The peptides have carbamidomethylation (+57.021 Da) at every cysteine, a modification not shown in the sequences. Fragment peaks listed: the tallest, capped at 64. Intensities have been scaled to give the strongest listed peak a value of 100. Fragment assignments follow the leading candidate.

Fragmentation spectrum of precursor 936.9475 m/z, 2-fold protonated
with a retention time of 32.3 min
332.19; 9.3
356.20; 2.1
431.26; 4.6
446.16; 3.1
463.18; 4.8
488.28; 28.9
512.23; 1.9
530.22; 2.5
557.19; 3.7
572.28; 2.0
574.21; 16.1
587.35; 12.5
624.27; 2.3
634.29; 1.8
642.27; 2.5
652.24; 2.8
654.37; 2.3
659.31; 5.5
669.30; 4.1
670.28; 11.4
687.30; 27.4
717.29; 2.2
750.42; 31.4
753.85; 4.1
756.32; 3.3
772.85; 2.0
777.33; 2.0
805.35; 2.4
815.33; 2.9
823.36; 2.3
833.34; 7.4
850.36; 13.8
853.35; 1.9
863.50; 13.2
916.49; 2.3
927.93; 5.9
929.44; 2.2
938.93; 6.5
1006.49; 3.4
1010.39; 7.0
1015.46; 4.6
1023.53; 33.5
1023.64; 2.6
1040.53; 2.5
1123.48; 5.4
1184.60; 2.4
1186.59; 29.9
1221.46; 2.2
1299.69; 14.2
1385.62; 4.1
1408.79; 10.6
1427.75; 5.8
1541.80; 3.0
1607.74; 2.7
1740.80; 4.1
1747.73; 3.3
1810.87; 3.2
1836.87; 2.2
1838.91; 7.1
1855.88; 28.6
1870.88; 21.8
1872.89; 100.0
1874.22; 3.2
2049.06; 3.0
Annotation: 1872.89 precursor | 1023.53 y9 | 750.42 y7 | 1186.59 y10 | 488.28 y5 | 687.30 b6 | 574.21 b5 | 1299.69 y11 | 850.36 b7 | 863.50 y8 | 587.35 y6 | 670.28 b6-NH3 | 332.19 y3 | 833.34 b7-NH3 | 1010.39 b8 | 927.93 precursor-H2O++ | 1427.75 y12 | 659.31 a6 | 1123.48 b9 | 431.26 y4 | 1740.80 y15-NH3 | 1385.62 b11 | 557.19 b5-NH3 | 1006.49 y9-NH3 | 446.16 b4 | 1541.80 y13 | 356.20 int NQL
Peptide: DTN[Deamidated]NQLYCIYVGVGQK
Assignment confidence: likely
Could also be: DTNN[Deamidated]QLYCIYVGVGQK - unlikely
Protein's organism: Phytophthora nicotianae
Precursor neutral mass: 1871.880 Da

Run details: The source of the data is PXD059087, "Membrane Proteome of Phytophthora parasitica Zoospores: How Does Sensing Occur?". This one is from Phytophthora nicotianae. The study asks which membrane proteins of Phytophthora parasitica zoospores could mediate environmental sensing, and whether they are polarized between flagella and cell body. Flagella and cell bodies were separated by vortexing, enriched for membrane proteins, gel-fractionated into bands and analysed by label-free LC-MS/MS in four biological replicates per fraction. Conditions of this sample: material: zoospore flagella membrane fraction; time: zoospore stage; medium: V8 liquid medium, then 2% water agar for 7 days, zoospores released in water; extract: membrane-enriched (Mem-PER), SDS-PAGE gel band in-gel tryptic digest. Proteolytic enzyme: trypsin. Mass spectrometer used: timsTOF Pro.